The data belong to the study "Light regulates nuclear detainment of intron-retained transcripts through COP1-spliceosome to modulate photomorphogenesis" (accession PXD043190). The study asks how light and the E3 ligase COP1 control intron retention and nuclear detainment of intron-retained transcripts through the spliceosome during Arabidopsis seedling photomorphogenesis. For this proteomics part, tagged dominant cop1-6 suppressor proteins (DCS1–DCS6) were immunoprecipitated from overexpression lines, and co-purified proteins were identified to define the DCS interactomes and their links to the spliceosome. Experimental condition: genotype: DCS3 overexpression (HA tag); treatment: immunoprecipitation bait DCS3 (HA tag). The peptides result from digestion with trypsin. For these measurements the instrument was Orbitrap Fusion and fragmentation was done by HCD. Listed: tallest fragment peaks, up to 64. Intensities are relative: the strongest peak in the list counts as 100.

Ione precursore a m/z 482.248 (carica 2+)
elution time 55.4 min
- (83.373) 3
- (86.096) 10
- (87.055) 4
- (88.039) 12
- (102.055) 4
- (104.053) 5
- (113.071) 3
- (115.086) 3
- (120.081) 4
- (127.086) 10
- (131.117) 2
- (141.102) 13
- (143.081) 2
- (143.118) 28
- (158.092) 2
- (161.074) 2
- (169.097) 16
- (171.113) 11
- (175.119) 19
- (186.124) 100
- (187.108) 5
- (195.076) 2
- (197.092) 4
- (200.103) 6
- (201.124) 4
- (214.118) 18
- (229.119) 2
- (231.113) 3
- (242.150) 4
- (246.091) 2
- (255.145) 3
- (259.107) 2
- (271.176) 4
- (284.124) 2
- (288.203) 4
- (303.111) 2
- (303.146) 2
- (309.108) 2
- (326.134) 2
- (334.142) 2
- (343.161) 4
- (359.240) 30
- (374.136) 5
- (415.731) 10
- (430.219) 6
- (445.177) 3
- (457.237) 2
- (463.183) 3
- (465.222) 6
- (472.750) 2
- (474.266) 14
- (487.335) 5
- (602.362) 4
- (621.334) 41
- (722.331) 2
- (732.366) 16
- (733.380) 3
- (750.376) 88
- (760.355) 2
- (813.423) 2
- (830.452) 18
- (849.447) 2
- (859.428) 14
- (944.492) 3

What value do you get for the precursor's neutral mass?
In daltons, 962.481, from (m/z − 1.00728) × 2.

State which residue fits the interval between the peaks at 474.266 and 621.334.
Peak-to-peak difference 147.068; matches phenylalanine (F), residue mass 147.068.

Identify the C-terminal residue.
R, that is, arginine.

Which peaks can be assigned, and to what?
L/I immonium 86.096
a1 87.055
D immonium 88.039
E immonium 102.055
F immonium 120.081
y1-NH3 158.092
y1 175.119
a2 186.124
b2-NH3 197.092
int. VE-CO 201.124
b2 214.118
int. VE 229.119
y2-NH3 271.176
y2 288.203
b3-NH3 326.134
int. FDA 334.142
b3 343.161
y3 359.240
y4-NH3 457.237
int. EFDA 463.183
y4 474.266
y5 621.334
y6-H2O 732.366
y6 750.376
y7 849.447

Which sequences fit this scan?
NVEFDALR
Confidence: 99%

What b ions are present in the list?
b2 and b3.

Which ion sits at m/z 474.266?
The peak at m/z 474.266 is y4: the last 4 residues (DALR), charge 1+.